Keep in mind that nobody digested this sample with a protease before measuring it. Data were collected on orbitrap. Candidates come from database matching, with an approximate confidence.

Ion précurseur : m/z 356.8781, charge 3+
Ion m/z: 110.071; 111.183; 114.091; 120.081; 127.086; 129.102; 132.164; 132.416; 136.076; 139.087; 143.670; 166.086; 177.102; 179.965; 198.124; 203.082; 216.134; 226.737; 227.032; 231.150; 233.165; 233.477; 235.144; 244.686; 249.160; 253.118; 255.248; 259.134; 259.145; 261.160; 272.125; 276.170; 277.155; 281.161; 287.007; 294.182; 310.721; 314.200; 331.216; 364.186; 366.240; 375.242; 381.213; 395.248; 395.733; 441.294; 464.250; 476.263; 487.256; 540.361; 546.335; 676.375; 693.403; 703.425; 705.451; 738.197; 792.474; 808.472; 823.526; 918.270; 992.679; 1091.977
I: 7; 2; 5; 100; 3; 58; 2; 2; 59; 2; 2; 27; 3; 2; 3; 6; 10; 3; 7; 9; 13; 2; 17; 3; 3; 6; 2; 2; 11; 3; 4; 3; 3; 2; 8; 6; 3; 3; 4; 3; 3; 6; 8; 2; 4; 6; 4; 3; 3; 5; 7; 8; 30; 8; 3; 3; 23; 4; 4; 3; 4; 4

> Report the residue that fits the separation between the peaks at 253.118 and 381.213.
Subtraction gives 128.095, which matches the residue mass of lysine (K) (128.095).

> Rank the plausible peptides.
IYVGRVKSF
ID confidence: very strong

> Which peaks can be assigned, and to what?
120.081 -> imm(F) | 136.076 -> imm(Y) | 166.086 -> y1+ | 198.124 -> int KS-H2O | 216.134 -> int KS | 249.160 -> a2+ | 253.118 -> y2+ | 259.145 -> b2-H2O+ | 277.155 -> b2+ | 364.186 -> y3-NH3+ | 381.213 -> y3+ | 441.294 -> int GRVK | 476.263 -> int YVGR | 676.375 -> y6-NH3+ | 693.403 -> y6+ | 792.474 -> y7+

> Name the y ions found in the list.
y1, y2, y3, y6 and y7.

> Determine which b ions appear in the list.
b2.

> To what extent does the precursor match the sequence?
The mass error is -0.3 ppm, as the calculated m/z is 356.8782.